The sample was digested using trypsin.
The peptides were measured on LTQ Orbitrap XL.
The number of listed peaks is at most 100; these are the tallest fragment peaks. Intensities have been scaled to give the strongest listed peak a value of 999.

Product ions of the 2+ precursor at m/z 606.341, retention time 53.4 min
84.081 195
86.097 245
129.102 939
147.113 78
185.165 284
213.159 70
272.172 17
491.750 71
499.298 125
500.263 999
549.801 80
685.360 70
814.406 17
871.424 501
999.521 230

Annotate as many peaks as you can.
immonium K-NH3: 84.081
immonium L/I: 86.097
a2: 185.165
b2: 213.159
y2: 272.172
y9-NH3++: 491.750
y4: 499.298
y9++: 500.263
y10++: 549.801
y6: 685.360
y7: 814.406
y8: 871.424
y9: 999.521

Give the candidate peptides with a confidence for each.
#1 LVKGEADNLPR (prob. 99%)

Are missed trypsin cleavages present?
1 in total, after K3.

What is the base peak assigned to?
The signal at m/z 500.263 corresponds to y9++, namely the last 9 residues (KGEADNLPR), charge 2+.

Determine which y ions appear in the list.
y2, y4, y6, y7, y8, y9 and y10.

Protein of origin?
Ribosomal RNA small subunit methyltransferase H (rsmH, Q88N84), residues 260 to 270.